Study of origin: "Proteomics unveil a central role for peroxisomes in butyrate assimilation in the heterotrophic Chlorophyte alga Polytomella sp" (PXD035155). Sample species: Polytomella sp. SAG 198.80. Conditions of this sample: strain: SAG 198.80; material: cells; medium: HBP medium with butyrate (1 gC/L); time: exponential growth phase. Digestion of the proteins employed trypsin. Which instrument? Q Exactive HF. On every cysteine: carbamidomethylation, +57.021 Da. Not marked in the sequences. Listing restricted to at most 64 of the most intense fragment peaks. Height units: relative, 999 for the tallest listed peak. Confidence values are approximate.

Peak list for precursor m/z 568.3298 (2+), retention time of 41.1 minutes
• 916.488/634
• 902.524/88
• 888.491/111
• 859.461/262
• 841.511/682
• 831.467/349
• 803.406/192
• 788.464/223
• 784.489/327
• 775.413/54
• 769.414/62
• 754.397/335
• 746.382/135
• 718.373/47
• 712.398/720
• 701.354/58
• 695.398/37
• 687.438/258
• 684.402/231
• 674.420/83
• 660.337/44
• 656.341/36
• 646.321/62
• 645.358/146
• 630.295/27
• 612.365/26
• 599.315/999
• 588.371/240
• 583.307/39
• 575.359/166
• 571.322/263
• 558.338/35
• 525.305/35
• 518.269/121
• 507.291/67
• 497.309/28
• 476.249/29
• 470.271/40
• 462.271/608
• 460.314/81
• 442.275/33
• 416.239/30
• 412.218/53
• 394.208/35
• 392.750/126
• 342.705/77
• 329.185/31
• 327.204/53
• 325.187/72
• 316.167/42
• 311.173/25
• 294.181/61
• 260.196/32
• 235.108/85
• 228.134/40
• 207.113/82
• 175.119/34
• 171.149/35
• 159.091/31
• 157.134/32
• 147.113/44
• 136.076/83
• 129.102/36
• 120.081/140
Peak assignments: 462.27 [y4]; 788.46 [y7]; 575.36 [y5]; 120.08 [F immonium]; 235.11 [b2]; 136.08 [Y immonium]; 674.42 [y6]; 207.11 [a2]; 294.18 [y2]; 147.11 [y1]; 129.10 [y1-H2O]
Call: YALNVIPAFK
Match confidence: near certain, 99%
Competing matches: none
Molecular formula: C56H86N12O13 | Theoretical neutral mass: 1134.6437 Da | Precursor error: +1.2 ppm | Matched intensity: 17% | Cleavages seen: 7 of 9 | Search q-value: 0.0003 | From protein: Carbamoyl phosphate synthase arginine-specific large chain, chloroplastic (PPAR00522_LOCUS9383, A0A7S0YCQ4) | Residues: 475-484 | Order taken from the database: Y1-A2, P7-A8
Likely co-fragmented peptide: IAREEIFGPVQSILK (3+), giving 260.20 [y2]; 460.31 [y4]; 470.27 [b4]; 588.37 [y5]; 599.32 [b5]; 687.44 [y6]; 712.40 [b6]; 784.49 [y7]; 841.51 [y8]; 859.46 [b7]; 916.49 [b8]